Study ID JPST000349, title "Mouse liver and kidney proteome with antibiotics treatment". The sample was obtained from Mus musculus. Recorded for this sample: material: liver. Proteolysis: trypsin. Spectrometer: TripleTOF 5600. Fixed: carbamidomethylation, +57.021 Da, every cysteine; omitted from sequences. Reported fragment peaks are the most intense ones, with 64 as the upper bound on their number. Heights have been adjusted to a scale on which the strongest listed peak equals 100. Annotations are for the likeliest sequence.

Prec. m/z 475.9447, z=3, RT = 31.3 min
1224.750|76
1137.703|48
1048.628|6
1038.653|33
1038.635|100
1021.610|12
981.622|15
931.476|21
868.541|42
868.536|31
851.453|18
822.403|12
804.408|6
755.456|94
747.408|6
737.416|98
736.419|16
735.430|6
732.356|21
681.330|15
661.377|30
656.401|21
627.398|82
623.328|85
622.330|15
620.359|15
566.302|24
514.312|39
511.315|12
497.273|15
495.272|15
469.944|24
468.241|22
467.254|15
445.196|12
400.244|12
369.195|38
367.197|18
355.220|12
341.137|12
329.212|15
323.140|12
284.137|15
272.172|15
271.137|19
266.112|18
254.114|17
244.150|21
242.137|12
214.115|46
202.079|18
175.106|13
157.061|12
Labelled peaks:
514.312  y4
627.398  y5
755.456  y6
868.536  y7
981.622  y8
1038.635  y9
1137.703  y10
1224.750  y11
656.401  y12^2+
202.079  b2
445.196  b5
1021.610  y9-17
511.315  y9-17^2+
469.944  precursor-18^3+
Suggested sequence: NSSVGLIQLNRPK [0.99]
Modifications: none
Monoisotopic mass: 1424.8100 Da
Explained intensity: 41%
Bonds covered: 9 of 12
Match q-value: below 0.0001
Stretches of unproven order: N10-K13